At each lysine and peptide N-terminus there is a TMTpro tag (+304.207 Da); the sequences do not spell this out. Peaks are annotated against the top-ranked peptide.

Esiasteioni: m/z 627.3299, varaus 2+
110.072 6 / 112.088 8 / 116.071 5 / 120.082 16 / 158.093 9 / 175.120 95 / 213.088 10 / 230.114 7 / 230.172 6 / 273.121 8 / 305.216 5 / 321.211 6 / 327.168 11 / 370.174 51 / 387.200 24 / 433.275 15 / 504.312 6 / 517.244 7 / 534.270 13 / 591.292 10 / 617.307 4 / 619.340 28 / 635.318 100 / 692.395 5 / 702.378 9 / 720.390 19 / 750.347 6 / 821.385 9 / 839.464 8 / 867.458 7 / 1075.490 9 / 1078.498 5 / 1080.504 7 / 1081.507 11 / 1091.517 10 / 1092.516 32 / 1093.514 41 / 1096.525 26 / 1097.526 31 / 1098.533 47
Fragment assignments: y1 +R 175.120 | y3 +PD 387.200 | y4 +F 534.270 | y5 +T 635.318 | y6 +D 750.347 | y7 +A 821.385 | b1 +Q 433.275 | b2 +A 504.312 | b3 +D 619.340 | b4 +T 720.390 | b5 +F 867.458 | y1-NH3 158.093 | y2-NH3 273.121 | y3-NH3 370.174 | y4-NH3 517.244 | y5-H2O 617.307 | b4-H2O 702.378 | a4 692.395 | a5 839.464 | int. PD 213.088 | R-NH3 immonium 112.088 | F immonium 120.082 | whole tag 305.216
Candidate: QADTFPDR
Confidence: 99%
Mods: only the fixed ones | Molecular formula: C48[13C]7H85N13[15N]2O18 | Theoretical neutral mass: 1252.6373 Da | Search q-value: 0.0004 | Organism: Mus musculus | Precursor neutral mass: 1252.645 Da | Order taken from the database: P6-D7

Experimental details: Material from Mus musculus was analysed. The study examines how protein solubility (the insoluble proteome) changes in mouse white adipose tissue with aging. Soluble and insoluble tissue fractions were labeled with 18-plex TMT, pooled into one mix, and analyzed as a series of basic pH reverse phase fractions. Sample conditions: run type: fraction series; material: white adipose tissue; fraction: basic pH reverse phase fraction 12. The peptides result from digestion with trypsin. The spectra come from Q Exactive HF, and fragmentation was by HCD.